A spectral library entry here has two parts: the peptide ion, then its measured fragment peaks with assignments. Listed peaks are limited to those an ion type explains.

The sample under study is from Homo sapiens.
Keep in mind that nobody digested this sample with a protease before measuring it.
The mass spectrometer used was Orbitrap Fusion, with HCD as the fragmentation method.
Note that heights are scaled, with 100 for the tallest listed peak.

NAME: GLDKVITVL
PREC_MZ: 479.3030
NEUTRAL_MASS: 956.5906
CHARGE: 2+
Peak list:
84.080 [32] imm. K-NH3
86.096 [100] imm. L/I
132.102 [74] y1
143.118 [26] a2
171.112 [11] b2
173.128 [15] internal-TV-CO
183.113 [2] internal-TV-H2O
201.123 [12] internal-TV
231.170 [17] y2
244.129 [11] internal-DK
286.140 [4] b3
332.218 [6] y3
343.198 [3] internal-DKV
355.216 [3] b7-H2O++
364.222 [4] b7++
396.224 [3] b4-H2O
404.750 [15] b8-H2O++
413.755 [10] b8++
414.235 [4] b4
470.297 [4] precursor-H2O++
485.308 [3] a5
495.293 [7] b5-H2O
513.303 [19] b5
626.387 [22] b6
709.424 [27] b7-H2O
727.435 [45] b7
787.490 [13] y7
808.492 [14] b8-H2O
826.503 [70] b8
//
Certainty: firm, 99%